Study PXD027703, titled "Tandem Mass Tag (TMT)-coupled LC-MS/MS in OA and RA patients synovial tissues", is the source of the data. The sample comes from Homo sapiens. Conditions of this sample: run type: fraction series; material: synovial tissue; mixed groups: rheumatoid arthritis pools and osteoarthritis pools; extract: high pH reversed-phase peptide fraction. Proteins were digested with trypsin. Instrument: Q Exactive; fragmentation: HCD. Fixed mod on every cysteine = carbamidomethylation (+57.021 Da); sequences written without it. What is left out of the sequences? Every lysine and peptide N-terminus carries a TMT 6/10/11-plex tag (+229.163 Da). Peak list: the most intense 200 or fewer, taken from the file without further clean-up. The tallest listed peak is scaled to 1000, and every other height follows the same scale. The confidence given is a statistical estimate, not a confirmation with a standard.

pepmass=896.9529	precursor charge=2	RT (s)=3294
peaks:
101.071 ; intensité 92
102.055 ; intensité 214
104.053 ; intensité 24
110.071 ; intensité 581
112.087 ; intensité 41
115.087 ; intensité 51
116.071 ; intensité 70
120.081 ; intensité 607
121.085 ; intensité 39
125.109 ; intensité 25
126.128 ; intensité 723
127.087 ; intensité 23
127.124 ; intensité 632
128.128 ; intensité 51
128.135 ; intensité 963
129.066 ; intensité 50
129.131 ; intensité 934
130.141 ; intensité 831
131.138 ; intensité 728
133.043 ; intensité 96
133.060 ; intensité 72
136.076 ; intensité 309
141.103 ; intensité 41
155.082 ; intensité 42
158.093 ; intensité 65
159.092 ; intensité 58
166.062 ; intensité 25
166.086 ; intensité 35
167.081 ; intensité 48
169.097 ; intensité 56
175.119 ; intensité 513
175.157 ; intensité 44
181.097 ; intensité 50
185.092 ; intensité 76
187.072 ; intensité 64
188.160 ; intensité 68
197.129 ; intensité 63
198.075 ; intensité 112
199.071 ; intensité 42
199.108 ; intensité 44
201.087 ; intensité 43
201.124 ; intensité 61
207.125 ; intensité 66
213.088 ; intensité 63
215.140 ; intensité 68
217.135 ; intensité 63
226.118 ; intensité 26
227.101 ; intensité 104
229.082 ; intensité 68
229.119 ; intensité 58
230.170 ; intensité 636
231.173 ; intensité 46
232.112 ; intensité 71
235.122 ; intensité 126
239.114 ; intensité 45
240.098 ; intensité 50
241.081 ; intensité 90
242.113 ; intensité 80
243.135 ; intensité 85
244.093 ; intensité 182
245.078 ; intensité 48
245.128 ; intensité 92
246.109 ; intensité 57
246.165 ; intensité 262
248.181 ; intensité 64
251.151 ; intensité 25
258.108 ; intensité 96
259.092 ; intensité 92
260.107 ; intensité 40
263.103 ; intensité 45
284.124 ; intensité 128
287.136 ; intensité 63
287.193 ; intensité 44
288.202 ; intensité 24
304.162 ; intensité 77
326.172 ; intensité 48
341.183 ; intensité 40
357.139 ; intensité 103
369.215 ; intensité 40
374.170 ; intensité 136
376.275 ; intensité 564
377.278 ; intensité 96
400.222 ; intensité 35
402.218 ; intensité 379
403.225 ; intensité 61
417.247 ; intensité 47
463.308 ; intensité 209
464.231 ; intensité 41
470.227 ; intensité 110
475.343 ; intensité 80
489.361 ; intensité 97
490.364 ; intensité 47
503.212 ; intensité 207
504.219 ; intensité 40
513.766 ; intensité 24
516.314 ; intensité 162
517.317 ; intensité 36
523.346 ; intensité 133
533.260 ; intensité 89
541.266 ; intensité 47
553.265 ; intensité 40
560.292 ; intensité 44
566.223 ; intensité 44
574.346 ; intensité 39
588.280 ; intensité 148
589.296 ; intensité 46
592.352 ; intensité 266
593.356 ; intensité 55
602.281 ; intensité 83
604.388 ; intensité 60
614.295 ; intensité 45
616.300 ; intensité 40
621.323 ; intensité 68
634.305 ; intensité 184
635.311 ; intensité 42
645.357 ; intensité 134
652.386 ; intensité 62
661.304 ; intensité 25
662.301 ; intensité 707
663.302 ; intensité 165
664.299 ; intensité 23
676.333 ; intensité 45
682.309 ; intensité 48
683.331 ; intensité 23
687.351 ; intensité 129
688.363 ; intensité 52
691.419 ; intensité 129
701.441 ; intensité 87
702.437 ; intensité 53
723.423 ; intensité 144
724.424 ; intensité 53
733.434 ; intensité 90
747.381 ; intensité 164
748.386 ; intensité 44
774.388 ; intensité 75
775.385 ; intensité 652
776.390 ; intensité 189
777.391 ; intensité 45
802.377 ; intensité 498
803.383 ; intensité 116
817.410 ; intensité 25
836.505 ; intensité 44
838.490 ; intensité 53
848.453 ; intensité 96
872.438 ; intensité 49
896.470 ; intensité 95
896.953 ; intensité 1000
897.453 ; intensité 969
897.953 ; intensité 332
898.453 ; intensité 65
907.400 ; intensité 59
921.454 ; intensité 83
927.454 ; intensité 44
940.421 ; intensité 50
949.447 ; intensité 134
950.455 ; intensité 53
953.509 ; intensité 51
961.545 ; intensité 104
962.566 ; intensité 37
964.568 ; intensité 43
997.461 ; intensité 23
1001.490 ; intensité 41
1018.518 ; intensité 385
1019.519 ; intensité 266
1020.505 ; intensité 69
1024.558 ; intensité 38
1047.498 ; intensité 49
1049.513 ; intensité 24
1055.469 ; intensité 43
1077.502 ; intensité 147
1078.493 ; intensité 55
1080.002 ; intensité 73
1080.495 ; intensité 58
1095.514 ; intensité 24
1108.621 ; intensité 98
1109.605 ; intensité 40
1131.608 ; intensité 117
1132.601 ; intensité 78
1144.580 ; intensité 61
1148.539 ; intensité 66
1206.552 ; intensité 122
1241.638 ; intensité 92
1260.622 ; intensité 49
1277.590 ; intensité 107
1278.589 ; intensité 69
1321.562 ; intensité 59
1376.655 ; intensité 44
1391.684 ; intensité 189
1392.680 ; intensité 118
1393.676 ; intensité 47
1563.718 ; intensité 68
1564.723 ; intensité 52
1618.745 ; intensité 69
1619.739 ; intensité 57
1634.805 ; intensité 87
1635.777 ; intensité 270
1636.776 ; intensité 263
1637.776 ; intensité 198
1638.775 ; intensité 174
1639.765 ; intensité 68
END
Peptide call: GDMEIPFEEVLER (almost certain)
Mods: only the fixed ones
Calculated monoisotopic mass: 1791.8916 Da
Error: -0.2 ppm
Intensity explained: 55%
Backbone bonds with an ion: 12 of 12
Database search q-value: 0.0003
Precursor neutral mass: 1791.891 Da
Order not fixed by the main ion series: none
Fragment matches: 175.119 y1, 304.162 y2, 417.247 y3, 516.314 y4, 645.357 y5, 774.388 y6, 921.454 y7, 1018.518 y8, 1131.608 y9, 1391.684 y11, 287.193 b1, 402.218 b2, 533.260 b3, 662.301 b4, 775.385 b5, 872.438 b6, 1148.539 b8, 1277.590 b9, 1376.655 b10, 158.093 y1-NH3, 287.136 y2-NH3, 400.222 y3-NH3, 687.351 y11-H2O^2, 1001.490 b7-H2O, 634.305 a4, 896.953 parent^2, 374.170 int(PFE), 503.212 int(PFEE), 602.281 int(PFEEV), 102.055 immonium E, 104.053 immonium M, 112.087 immonium R-NH3, 120.081 immonium F, 230.170 tag ion, 126.128 tag reporter, 127.124 tag reporter, 128.128 tag reporter, 128.135 tag reporter, 129.131 tag reporter, 130.141 tag reporter, 131.138 tag reporter, 121.085 immonium F isotope, 231.173 tag ion isotope, 403.225 b2 isotope, 504.219 int(PFEE) isotope, 517.317 y4 isotope, 635.311 a4 isotope, 663.302 b4 isotope, 776.390 b5 isotope, 777.391 b5 2nd isotope, 897.453 parent^2 isotope, 897.953 parent^2 2nd isotope, 898.453 parent^2 3rd isotope, 1019.519 y8 isotope, 1278.589 b9 isotope, 1392.680 y11 isotope, 1393.676 y11 2nd isotope